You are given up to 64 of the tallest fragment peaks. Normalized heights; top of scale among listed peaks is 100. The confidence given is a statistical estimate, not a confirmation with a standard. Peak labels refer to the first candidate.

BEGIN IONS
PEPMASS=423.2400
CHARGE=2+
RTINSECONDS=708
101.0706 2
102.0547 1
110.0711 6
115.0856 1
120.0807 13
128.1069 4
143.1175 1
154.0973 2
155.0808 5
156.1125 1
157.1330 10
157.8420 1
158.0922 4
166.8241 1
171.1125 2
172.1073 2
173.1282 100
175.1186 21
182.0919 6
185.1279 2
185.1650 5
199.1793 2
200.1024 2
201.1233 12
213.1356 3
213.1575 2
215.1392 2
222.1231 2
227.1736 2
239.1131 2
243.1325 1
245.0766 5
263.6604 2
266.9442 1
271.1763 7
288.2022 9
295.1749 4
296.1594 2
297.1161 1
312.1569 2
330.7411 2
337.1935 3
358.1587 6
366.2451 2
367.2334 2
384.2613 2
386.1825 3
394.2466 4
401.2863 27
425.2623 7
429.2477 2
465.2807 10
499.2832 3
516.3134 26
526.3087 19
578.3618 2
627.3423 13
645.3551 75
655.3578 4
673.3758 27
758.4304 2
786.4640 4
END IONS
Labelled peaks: 102.05 [imm E], 158.09 [y1-NH3], 173.13 [a2], 175.12 [y1], 199.18 [internal-LL-CO], 201.12 [b2], 215.14 [internal-LE-CO], 227.17 [internal-LL], 243.13 [internal-LE], 245.08 [internal-ED], 271.18 [y2-NH3], 288.20 [y2], 312.16 [b3-H2O], 358.16 [internal-LED], 384.26 [y3-NH3], 401.29 [y3], 499.28 [y4-NH3], 516.31 [y4], 627.34 [y5-H2O], 645.36 [y5]
Match: SLEDLLR (prob. 0.50) / SLEDLIR (prob. 0.50)
Precursor neutral mass: 844.465 Da

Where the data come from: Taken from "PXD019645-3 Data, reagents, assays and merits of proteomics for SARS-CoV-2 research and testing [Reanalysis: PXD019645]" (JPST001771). The digesting enzyme was trypsin. Recorded on Orbitrap Fusion Lumos.